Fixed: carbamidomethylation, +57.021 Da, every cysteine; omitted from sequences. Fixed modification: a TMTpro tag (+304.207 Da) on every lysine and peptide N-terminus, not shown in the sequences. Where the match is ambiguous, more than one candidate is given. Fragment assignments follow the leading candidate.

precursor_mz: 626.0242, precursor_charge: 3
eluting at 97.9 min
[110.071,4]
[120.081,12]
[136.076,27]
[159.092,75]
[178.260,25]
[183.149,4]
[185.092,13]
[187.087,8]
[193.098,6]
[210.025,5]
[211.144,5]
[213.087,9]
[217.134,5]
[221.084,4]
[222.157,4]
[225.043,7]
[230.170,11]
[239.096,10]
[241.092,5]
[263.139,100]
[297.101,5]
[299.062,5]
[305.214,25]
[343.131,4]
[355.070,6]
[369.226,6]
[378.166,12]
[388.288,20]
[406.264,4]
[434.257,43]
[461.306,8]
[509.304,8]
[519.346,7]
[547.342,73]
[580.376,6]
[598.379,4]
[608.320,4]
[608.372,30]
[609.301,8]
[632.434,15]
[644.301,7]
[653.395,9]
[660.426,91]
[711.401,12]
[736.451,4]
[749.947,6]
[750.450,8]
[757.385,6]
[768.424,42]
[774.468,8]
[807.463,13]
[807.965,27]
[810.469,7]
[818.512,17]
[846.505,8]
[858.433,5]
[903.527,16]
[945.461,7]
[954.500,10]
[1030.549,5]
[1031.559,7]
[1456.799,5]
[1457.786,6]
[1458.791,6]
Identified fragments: immonium F = 120.08, immonium Y = 136.08, immonium W = 159.09, int. DP-28 = 185.09, int. DP = 213.09, y2 = 263.14, tag ion = 305.21, y3 = 378.17, a1 = 406.26, b1 = 434.26, a2 = 519.35, b2 = 547.34, a3 = 632.43, int. GYK = 653.40, b3 = 660.43, int. YKD = 711.40, b7^2 = 749.95, b7^2 M+1 = 750.45, int. GYKD = 768.42, b8^2 = 807.46, y4 = 810.47, a4 = 818.51, b4 = 846.51, b5 = 903.53, y6 = 1030.55
Best hit: ELLWGYKDPF (0.99)
Elemental formula: C79[13C]14H136N14[15N]4O22
Precursor error: +4.3 ppm
Organism: Mus musculus
Precursor neutral mass: 1875.051 Da
Cleavage: one end was not made by the enzyme

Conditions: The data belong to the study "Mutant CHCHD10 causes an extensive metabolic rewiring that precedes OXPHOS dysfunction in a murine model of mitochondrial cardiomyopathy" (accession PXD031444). Taxonomy: Mus musculus. Experimental condition: material: heart. Enzymatic digestion was performed using trypsin. Instrument: Orbitrap Fusion Lumos; fragmentation: HCD.